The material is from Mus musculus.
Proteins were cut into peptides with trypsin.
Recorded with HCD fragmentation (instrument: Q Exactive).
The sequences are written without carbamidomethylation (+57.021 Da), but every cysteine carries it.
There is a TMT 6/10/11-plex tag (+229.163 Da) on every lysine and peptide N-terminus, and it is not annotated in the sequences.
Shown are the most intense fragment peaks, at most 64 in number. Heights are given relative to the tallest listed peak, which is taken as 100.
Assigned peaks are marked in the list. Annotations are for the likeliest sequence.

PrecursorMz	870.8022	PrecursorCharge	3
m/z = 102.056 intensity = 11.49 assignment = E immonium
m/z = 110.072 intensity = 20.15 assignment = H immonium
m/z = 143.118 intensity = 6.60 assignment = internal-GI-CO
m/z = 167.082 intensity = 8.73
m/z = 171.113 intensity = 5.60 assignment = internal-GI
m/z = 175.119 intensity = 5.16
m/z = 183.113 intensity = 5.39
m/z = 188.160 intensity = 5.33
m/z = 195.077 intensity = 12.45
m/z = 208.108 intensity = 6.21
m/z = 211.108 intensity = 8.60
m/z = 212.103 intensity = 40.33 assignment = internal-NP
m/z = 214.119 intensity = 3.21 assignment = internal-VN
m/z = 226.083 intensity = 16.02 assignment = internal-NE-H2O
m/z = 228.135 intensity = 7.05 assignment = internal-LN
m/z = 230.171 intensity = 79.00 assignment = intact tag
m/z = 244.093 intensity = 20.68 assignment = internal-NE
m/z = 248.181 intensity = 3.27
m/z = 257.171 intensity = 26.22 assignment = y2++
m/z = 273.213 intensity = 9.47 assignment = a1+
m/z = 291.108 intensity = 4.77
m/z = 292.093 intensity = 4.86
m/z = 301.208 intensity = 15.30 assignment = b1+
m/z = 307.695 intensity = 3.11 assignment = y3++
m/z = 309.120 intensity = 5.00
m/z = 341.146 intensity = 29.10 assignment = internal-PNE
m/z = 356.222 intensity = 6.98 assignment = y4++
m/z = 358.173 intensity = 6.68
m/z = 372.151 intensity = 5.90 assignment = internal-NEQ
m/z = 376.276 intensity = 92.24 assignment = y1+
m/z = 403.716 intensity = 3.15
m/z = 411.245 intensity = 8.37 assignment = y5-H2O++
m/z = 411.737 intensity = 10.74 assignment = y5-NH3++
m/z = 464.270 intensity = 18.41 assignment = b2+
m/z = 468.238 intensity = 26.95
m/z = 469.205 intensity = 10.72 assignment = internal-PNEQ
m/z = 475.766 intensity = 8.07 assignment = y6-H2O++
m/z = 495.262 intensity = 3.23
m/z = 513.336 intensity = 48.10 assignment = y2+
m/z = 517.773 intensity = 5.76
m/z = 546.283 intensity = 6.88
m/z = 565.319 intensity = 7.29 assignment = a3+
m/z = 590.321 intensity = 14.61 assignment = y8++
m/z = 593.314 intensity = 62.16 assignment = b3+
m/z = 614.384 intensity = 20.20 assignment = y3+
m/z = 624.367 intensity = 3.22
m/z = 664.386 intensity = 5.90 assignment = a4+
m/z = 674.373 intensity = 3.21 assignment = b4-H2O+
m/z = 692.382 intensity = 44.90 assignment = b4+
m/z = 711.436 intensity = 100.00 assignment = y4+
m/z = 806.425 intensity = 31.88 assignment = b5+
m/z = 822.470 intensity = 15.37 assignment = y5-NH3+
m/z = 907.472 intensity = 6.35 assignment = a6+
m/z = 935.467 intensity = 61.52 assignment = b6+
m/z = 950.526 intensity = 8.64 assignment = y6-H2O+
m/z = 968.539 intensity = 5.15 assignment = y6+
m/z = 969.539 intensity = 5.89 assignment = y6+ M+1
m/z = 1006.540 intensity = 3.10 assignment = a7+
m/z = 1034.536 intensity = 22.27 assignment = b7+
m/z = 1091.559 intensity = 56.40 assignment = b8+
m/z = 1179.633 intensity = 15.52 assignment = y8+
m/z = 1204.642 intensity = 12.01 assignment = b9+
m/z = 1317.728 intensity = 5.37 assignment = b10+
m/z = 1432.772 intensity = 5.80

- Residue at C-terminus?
  Lysine, symbol K.

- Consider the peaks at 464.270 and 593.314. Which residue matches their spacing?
  Peak-to-peak difference 129.044; matches glutamate (E), residue mass 129.043.

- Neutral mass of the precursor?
  The value is 2609.385 Da, the product of (m/z − 1.00728) and 3.

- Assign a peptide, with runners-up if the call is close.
  #1 AYEVNEVGILNPNEQPTHK - high

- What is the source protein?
  Translation factor Guf1, mitochondrial (Guf1, Q8C3X4), residues 276 to 294.